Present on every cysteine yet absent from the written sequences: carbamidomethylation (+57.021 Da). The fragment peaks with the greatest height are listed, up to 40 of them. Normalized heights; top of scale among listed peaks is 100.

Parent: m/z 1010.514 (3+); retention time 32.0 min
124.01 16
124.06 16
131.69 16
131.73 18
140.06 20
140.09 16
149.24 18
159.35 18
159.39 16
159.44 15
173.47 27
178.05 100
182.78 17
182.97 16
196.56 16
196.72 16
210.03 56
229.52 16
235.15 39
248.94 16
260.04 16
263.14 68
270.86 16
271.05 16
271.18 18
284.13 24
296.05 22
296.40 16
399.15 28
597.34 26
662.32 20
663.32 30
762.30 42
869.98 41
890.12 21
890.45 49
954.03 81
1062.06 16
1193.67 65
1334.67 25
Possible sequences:
#1 VYVPADDFTDPAPVTTFPHLDATIALSR - 60%
Measured neutral mass: 3028.520 Da
Marked peaks: a2 (235.15), b2 (263.14), int(PAD) (284.13), int(PADD) (399.15), y11 2+ (597.34), y16 2+ (869.98), y25 3+ (890.12), y25 3+ 13C (890.45), y18 2+ (954.03), y20 2+ (1062.06), y11 (1193.67), y25 2+ (1334.67)

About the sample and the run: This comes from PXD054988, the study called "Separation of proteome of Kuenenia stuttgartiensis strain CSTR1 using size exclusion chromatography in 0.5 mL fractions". The analysed material came from Candidatus Kuenenia stuttgartensis. The sample: run type: fraction series; strain: CSTR1; material: cell extract; extract: size exclusion fraction F18 (0.5 mL); fraction: F18. Protease for the digest: trypsin. The mass spectrometer used was Orbitrap Fusion, with HCD as the fragmentation method.